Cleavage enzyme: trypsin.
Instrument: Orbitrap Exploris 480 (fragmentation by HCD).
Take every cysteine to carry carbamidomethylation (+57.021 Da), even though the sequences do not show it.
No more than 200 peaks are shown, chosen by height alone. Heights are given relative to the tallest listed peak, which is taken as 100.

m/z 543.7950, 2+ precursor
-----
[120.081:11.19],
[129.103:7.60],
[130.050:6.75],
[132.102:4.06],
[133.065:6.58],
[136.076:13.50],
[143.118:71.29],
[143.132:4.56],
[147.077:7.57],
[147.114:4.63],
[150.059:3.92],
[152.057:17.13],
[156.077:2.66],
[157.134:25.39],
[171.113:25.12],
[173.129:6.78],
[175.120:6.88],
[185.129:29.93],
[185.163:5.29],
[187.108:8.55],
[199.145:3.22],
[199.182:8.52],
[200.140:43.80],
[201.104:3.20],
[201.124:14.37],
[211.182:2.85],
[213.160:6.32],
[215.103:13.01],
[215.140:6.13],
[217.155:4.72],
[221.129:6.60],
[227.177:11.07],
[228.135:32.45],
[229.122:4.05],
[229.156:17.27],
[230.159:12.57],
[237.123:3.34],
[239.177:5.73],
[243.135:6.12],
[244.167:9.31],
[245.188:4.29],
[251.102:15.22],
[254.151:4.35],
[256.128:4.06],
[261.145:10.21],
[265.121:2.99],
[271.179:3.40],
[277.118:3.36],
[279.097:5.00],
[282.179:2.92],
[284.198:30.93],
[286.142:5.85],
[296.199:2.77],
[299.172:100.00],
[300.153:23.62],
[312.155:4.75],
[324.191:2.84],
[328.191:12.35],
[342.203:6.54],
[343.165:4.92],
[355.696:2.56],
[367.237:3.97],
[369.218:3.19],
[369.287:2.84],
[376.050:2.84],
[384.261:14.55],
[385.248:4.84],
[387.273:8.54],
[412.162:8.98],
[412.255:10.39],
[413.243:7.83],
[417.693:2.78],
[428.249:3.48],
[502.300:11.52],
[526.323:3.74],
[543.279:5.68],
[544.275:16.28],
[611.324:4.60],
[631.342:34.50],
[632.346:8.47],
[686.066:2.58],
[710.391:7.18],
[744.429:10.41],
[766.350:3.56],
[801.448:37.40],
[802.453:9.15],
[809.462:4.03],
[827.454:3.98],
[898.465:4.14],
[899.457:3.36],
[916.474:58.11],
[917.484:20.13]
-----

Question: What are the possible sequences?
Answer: {"GIDGIEDVIR": 0.99}

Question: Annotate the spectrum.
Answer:
mz,ion
175.120,y1
387.273,y3
502.300,y4
631.342,y5
744.429,y6
801.448,y7
916.474,y8
171.113,b2
286.142,b3
343.165,b4
271.179,y2-NH3
898.465,y8-H2O
899.457,y8-NH3
143.118,a2
328.191,internal-DVI
632.346,y5 isotope
802.453,y7 isotope
917.484,y8 isotope

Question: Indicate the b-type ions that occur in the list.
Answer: b2, b3 and b4.

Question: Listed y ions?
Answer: y1, y3, y4, y5, y6, y7 and y8.

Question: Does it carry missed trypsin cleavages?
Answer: Missed cleavages: none.